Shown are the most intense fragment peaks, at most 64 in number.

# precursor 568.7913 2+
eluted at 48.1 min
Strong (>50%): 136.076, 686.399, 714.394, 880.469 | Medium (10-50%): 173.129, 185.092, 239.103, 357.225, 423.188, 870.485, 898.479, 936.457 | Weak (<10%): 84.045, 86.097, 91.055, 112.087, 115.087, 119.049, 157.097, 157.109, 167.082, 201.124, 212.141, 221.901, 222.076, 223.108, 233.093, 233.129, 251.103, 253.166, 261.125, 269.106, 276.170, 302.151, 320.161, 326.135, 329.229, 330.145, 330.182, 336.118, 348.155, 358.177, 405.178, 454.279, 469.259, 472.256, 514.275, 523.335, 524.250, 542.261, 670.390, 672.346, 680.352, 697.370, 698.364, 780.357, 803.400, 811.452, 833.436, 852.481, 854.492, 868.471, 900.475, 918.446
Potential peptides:
- SIRPPYPSYG (very strong, 99%)
Modified residues: none; Monoisotopic mass: 1135.5662 Da; Precursor mass error: +1.6 ppm; Bonds covered: 7 of 9; From protein: Amelogenin, X isoform (AMELX, Q99217); Location: 44-53; Organism: Homo sapiens
Fragment assignments:
y2	239.103
y3	326.135
y4	423.188
y7	780.357
y8	936.457
b2	201.124
b3	357.225
b4	454.279
b5(2+)	276.170
b6	714.394
b7	811.452
b8	898.479
y4-H2O	405.178
y8-H2O	918.446
b6-NH3	697.370
b8-H2O	880.469
a2	173.129
a3	329.229
a6	686.399
a8	870.485
internal PS-CO	157.097
internal PS-H2O	167.082
internal PS	185.092
internal SY-CO	223.108
internal SY-H2O	233.093
internal PY-CO	233.129
internal SY	251.103
internal PY	261.125
internal YPS-H2O	330.145
internal YPS	348.155
internal PPY	358.177
internal RPPY	514.275
internal PPYPS	542.261
imm L/I	86.097
imm R-NH3	112.087
imm Y	136.076

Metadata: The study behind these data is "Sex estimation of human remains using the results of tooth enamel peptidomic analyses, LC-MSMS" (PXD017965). Sample organism: Homo sapiens. Sample details: material: tooth enamel (archaeological remains). No enzymatic digestion preceded the measurement of these peptides. Measured on Q Exactive.